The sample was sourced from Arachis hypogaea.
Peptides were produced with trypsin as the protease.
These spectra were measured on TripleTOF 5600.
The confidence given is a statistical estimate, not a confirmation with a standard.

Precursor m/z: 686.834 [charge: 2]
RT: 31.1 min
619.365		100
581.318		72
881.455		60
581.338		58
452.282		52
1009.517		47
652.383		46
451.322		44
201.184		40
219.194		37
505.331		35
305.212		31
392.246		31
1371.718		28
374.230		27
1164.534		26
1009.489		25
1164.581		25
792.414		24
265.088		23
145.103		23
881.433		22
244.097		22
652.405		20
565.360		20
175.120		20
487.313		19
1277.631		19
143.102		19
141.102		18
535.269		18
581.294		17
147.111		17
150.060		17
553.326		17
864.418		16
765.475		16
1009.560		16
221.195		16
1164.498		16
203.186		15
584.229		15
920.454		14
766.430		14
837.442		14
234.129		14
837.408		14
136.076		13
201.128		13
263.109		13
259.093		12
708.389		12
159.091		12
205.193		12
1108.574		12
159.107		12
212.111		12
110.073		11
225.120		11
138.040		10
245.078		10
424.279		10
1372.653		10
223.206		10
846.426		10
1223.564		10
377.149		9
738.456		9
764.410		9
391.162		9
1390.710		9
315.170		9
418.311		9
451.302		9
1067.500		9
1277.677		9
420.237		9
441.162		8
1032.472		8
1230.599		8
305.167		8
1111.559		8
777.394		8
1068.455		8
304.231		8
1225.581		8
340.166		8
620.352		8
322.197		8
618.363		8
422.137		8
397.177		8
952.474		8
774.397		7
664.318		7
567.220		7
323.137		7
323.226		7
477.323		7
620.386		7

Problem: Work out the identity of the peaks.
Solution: 150.060 y(1) | 265.088 y(2) | 305.212 tag ion | 392.246 b(1) | 477.323 a(2) | 487.313 b(2)-H2O | 505.331 b(2) | 619.365 b(3) | 766.430 b(4) | 864.418 b(5)-NH3 | 881.455 b(5) | 1009.517 b(6) | 1108.574 b(7) | 1372.653 precursor

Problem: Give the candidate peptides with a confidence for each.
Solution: {"[+304.2054]-SINFDQVDM": 0.99}
Likely co-fragmented peptide: [+304.2054]-FEPNQEDLILQGDSSISNK[+304.2054] [z=4] - 565.360 y(2) | 581.318 b(2) | 652.383 y(3) | 765.475 y(4) | 792.414 b(4) | 1164.534 b(7) | 1390.710 b(9)